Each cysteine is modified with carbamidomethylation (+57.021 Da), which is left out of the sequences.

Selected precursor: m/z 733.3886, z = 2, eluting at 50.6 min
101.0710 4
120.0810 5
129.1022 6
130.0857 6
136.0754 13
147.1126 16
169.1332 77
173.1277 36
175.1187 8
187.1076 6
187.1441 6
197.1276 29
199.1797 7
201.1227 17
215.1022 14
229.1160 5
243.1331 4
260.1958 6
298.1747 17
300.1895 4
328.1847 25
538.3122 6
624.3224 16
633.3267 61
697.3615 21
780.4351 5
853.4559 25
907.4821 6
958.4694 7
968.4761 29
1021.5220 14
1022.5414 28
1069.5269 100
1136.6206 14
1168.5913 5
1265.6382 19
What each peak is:
120.08 → imm(F)
169.13 → PV-CO internal
173.13 → a(2)
175.12 → y(1)
197.13 → PV internal
201.12 → b(2)
298.17 → b(3)
624.32 → y(11)-H2O++
633.33 → y(11)++
697.36 → y(5)
853.46 → y(7)
968.48 → y(8)
1069.53 → y(9)
1168.59 → y(10)
1265.64 → y(11)
Proposed peptide: SLPVTDGVFLFDR
Estimated probability: 99%
Elemental formula: C68H104N16O20
Intensity explained: 70%
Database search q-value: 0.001
Species: Nezara viridula
Precursor neutral mass: 1464.763 Da
Specificity: one end was not made by the enzyme
Residues the ladder does not order: S1-L2, G7-V8, F9-D12

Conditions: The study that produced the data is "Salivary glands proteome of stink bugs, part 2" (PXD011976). The sample analysed here came from Nezara viridula. The peptides come from proteins digested with trypsin. Acquisition was done on Q Exactive Plus.